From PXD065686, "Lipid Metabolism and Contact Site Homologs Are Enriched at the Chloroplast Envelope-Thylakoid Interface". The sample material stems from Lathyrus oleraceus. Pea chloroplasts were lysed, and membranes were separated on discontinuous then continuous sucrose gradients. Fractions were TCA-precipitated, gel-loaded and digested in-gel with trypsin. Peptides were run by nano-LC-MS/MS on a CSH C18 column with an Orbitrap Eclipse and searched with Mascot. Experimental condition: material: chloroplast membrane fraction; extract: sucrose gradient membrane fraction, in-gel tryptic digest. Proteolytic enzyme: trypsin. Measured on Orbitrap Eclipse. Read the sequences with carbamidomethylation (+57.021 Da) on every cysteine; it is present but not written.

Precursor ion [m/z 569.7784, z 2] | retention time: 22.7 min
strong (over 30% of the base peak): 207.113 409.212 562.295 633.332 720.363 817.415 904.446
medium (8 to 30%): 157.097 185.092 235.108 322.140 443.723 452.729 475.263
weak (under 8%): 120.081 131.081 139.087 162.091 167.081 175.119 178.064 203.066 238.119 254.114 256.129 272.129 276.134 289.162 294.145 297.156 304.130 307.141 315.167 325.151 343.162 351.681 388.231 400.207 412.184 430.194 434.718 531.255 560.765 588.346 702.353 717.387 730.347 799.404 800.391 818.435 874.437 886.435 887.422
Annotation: 120.081 -> Imm-F | 157.097 -> int. SP-CO | 167.081 -> int. SP-H2O | 175.119 -> y1 | 185.092 -> int. SP | 207.113 -> a2 | 235.108 -> b2 | 238.119 -> int. PSA-H2O | 256.129 -> int. PSA | 289.162 -> y2 | 294.145 -> a3 | 304.130 -> b3-H2O | 322.140 -> b3 | 343.162 -> int. SPSA | 351.681 -> y7-H2O^2 | 388.231 -> y3 | 400.207 -> y8-H2O^2 | 409.212 -> y8^2 | 430.194 -> int. PSASS | 443.723 -> y9-H2O^2 | 452.729 -> y9^2 | 475.263 -> y4 | 562.295 -> y5 | 633.332 -> y6 | 702.353 -> y7-H2O | 720.363 -> y7 | 799.404 -> y8-H2O | 800.391 -> y8-NH3 | 817.415 -> y8 | 886.435 -> y9-H2O | 887.422 -> y9-NH3 | 904.446 -> y9
Proposed peptides:
1) SFSPSASSVNR (99%)
PTMs: none; Formula: C47H75N15O18; Theoretical neutral mass: 1137.5415 Da; Backbone bonds with an ion: 9 of 10; Protein match: PROP1-like PPR domain-containing protein (KIW84_074136, A0A9D4ZY80); Location: 317-327; Observed mass: 1137.542 Da; Residues the ladder does not order: S1-F2